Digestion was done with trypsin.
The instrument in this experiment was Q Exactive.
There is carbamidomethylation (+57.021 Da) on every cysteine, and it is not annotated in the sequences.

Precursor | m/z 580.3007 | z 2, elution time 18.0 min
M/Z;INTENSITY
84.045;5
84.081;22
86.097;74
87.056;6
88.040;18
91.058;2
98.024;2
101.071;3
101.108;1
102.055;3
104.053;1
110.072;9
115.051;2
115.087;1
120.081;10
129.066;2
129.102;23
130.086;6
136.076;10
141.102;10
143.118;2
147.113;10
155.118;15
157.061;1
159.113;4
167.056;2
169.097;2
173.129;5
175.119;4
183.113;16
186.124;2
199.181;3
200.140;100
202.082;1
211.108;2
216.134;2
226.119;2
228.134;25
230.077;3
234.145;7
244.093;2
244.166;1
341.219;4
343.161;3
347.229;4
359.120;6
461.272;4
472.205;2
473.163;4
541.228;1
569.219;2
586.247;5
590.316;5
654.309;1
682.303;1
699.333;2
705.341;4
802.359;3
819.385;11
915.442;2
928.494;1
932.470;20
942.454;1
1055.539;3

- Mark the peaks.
  y(1)+ (147.113); y(2)+ (234.145); y(3)+ (347.229); y(4)+ (461.272); y(5)+ (590.316); y(6)+ (705.341); y(7)+ (819.385); y(8)+ (932.470); b(2)+ (228.134); b(3)+ (341.219); b(6)+ (699.333); y(1)-H2O+ (129.102); y(1)-NH3+ (130.086); y(2)-H2O+ (216.134); y(7)-NH3+ (802.359); y(8)-NH3+ (915.442); b(2)-NH3+ (211.108); b(6)-NH3+ (682.303); a(1)+ (87.056); a(2)+ (200.140); ND-CO internal (202.082); ND internal (230.077); EN internal (244.093); LND internal (343.161); NDE internal (359.120); LNDE internal (472.205); NDEN internal (473.163); imm(E-H2O) (84.045); imm(K-NH3) (84.081); imm(L/I) (86.097); imm(D) (88.040); imm(K) (101.108); imm(E) (102.055)

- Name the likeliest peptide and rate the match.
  {"NILNDENLSK": "99%"}